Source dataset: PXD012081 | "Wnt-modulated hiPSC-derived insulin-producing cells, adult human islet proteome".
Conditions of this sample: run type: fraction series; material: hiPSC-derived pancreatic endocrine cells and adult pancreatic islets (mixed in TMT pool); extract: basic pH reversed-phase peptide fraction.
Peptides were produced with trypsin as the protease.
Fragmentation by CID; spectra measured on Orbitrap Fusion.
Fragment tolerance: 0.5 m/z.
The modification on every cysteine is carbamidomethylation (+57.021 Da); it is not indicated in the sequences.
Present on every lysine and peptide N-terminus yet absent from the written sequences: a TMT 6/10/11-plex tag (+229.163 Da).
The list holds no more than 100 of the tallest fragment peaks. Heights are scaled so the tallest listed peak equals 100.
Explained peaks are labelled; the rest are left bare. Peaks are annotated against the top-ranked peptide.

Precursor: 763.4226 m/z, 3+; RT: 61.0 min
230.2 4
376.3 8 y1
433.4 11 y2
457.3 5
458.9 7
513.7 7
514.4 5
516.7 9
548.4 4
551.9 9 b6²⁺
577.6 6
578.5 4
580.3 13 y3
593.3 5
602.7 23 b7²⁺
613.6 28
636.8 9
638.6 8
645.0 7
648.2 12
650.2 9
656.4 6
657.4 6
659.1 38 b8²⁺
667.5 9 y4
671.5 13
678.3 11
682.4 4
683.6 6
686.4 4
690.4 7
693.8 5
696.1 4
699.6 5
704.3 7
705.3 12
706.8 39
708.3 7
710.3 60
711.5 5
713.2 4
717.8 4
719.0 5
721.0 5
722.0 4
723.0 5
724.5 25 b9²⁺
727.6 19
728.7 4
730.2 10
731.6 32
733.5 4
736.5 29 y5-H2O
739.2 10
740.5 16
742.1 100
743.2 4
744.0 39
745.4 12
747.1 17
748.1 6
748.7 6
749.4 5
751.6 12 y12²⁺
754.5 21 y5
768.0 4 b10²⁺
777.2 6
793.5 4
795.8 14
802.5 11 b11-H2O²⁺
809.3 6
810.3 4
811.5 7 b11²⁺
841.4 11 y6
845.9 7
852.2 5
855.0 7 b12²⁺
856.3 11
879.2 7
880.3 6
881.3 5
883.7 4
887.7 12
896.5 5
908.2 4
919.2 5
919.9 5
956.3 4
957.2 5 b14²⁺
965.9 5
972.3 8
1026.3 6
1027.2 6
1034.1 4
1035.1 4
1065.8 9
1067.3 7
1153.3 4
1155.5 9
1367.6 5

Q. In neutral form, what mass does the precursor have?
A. In daltons, 2287.246, from (m/z − 1.00728) × 3.

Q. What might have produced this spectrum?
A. LKSEGETIMSSSM(+15.99)GK
Confidence: almost certain, 99%